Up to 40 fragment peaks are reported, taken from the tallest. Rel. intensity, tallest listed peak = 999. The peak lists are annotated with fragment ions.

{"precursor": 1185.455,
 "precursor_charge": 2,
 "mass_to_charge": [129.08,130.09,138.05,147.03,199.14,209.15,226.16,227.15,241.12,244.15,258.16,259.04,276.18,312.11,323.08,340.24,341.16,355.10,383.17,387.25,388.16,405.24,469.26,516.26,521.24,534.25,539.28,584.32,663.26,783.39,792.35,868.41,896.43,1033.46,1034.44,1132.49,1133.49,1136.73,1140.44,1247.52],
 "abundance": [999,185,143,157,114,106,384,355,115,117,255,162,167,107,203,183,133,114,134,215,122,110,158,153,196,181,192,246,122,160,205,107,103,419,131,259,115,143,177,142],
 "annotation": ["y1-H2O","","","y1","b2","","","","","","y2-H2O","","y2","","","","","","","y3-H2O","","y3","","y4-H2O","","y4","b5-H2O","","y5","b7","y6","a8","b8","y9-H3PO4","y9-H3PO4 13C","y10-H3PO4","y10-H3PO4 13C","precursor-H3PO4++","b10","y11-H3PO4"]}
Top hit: [-18.0106]-ESDDKPEIEDVGS[+79.9663]DEEEEEK
Estimated confidence: 99%
Formula: C92H141N22O49P; Calculated mass: 2368.8955 Da; Explained intensity: 59%; Cleavages seen: 10 of 19; Protein: Heat shock protein HSP 90-alpha (Hsp90aa1, P07901); Position in protein: 251-270; Neutral mass: 2368.895 Da; Residues whose order the peaks leave open: E1-S2, D3-E7, E9-D10, V11-D14

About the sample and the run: Sample: Mus musculus. Spectra from Orbitrap Fusion Lumos. Fragment m/z values are accurate only to about 0.5.